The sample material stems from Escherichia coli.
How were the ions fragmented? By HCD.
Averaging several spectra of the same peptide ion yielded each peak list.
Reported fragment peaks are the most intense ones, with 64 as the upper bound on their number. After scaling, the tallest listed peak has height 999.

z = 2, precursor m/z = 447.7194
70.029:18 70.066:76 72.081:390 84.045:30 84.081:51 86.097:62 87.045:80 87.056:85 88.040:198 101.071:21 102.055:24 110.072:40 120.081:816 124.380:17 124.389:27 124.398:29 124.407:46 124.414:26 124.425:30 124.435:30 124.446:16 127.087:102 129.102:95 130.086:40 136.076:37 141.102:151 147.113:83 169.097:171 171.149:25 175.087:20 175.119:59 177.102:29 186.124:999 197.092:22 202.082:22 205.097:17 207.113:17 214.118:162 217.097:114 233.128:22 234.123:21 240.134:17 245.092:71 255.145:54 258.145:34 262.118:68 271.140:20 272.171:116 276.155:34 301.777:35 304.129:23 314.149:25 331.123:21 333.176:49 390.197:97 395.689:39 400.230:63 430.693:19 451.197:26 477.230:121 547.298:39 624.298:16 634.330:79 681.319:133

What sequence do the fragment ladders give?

Taking the precursor at m/z 447.7194 with its charge of 2+, we get a neutral mass of 893.424 Da.

Starting from water plus a proton (19.018), the y series reads from the C-terminus:
y1 147.113: +128.095 = K
y2 276.155: +129.042 = E
y3 333.176: +57.021 = G
y4 390.197: +57.021 = G
y5 477.230: +87.033 = S
y6 624.298: +147.068 = F
y7 681.319: +57.021 = G
Step from the final y ion to the whole peptide (MH+): 213.11 = possibly G + R, or N + V (order not shown)

We read the b series from the N-terminus, starting from a proton (1.007):
b2 214.118: +213.111 = possibly G + R, or N + V (order not shown)
b3 271.140: +57.022 = G

Reading, N- to C-terminus: [213.111 Da]GFSGGEK (unresolved stretches are given as masses).

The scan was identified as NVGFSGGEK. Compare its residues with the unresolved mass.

213.111 = NV (calculated 213.111)
Its calculated mass is 893.424 Da, and the precursor gives 893.424.

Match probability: 0.99
Explained peaks:
a2: 186.124
immonium F: 120.081
immonium V: 72.081
b2: 214.118
y7: 681.319
y5: 477.230
y4: 390.197
y1-H2O: 129.102
a1: 87.056
y1: 147.113
immonium K-NH3: 84.081
y3: 333.176
y1-NH3: 130.086
y2-H2O: 258.145
y2: 276.155
immonium E-H2O: 84.045
int(GF-CO): 177.102
immonium E: 102.055
b2-NH3: 197.092
int(SGG): 202.082
int(SGGE): 331.123
b3: 271.140
int(GF): 205.097
y6: 624.298